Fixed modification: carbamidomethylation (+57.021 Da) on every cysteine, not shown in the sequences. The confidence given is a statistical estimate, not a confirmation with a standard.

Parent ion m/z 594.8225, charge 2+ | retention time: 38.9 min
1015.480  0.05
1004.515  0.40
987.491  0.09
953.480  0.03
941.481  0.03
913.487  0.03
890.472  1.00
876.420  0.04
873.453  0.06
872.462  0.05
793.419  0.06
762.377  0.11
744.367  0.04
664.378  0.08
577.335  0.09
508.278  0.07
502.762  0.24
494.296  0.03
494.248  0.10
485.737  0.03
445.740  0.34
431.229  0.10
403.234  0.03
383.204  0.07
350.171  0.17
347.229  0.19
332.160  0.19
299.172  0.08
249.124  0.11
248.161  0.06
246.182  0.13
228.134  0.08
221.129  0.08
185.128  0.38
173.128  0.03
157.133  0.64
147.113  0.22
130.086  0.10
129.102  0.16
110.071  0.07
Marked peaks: 147.113 [y1], 248.161 [y2], 508.278 [y4], 664.378 [y5], 793.419 [y6], 890.472 [y7], 445.740 [y7²⁺], 1004.515 [y8], 502.762 [y8²⁺], 185.128 [b2], 299.172 [b3], 941.481 [b8], 129.102 [y1-H2O], 130.086 [y1-NH3], 872.462 [y7-H2O], 873.453 [y7-NH3], 987.491 [y8-NH3], 494.248 [y8-NH3²⁺], 157.133 [a2], 913.487 [a8], 228.134 [LN internal], 383.204 [PER internal], 744.367 [PERPYT internal]
Peptide candidates:
  ALNPERPYTK (prob. 99%)
PTMs: none | Chemical formula: C53H85N15O16 | Error: +0.5 ppm | Bonds covered: 7 of 9 | Observed mass: 1187.630 Da | Residues the ladder does not order: A1-L2, P7-Y8

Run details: Proteolysis: trypsin. Acquisition details: instrument Orbitrap Exploris 480, fragmentation HCD.